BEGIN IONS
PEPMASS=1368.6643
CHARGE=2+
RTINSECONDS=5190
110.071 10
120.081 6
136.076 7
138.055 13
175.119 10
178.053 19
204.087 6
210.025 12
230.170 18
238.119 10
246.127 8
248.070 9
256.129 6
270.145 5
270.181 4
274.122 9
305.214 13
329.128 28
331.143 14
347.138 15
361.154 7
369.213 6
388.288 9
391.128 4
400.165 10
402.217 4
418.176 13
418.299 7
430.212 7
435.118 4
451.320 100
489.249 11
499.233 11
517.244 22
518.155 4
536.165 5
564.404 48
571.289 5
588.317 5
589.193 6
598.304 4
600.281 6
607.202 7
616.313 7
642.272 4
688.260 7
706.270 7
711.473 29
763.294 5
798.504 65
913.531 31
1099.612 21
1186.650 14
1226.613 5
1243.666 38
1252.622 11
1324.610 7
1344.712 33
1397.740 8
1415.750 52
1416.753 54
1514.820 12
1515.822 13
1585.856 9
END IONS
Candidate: VSC[Carbamidomethyl]LGVTDDGM[Oxidation]AVATGSWDSFLK[TMTpro]
Certainty: confident
Elemental formula: C112[13C]7H187N27[15N]2O40S2
Theoretical neutral mass: 2735.3107 Da
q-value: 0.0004
Residues whose order the peaks leave open: V1-C3, L4-G5, T7-M11
Identified fragments: 120.081 -> immonium F, 246.127 -> int. C[Carbamidomethyl]L-CO, 248.070 -> int. SC[Carbamidomethyl], 270.181 -> int. LGV, 274.122 -> int. C[Carbamidomethyl]L, 305.214 -> cleaved tag, 329.128 -> b3-H2O, 331.143 -> int. C[Carbamidomethyl]LG, 347.138 -> b3, 361.154 -> int. SC[Carbamidomethyl]L, 391.128 -> int. DGM[Oxidation]A, 418.176 -> int. SC[Carbamidomethyl]LG, 430.212 -> int. C[Carbamidomethyl]LGV, 435.118 -> int. DDGM[Oxidation], 451.320 -> y1, 489.249 -> a5, 499.233 -> b5-H2O, 517.244 -> b5, 564.404 -> y2, 588.317 -> a6, 598.304 -> b6-H2O, 616.313 -> b6, 711.473 -> y3, 798.504 -> y4, 913.531 -> y5, 1099.612 -> y6, 1186.650 -> y7, 1243.666 -> y8, 1344.712 -> y9, 1397.740 -> y10-H2O, 1415.750 -> y10, 1416.753 -> y10 iso1, 1514.820 -> y11, 1515.822 -> y11 iso1, 1585.856 -> y12

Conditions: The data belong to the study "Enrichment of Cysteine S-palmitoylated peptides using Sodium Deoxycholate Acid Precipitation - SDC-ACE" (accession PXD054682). The study's record names Acyrthosiphon pisum and Mus musculus. Sample details: material: tissue membrane protein fraction (pooled TMT mix of six tissues); tmt channels: kidney, heart, brain, liver, brown adipose tissue, white adipose tissue (2 replicates each), tissue mixture; extract: SDC-ACE enriched de-palmitoylated peptides; method: TMTpro labelling, high pH RP fractionation, Orbitrap Exploris 480, HCD; fraction: high pH fraction 05. Digestion of the proteins employed trypsin. Fragmented by HCD.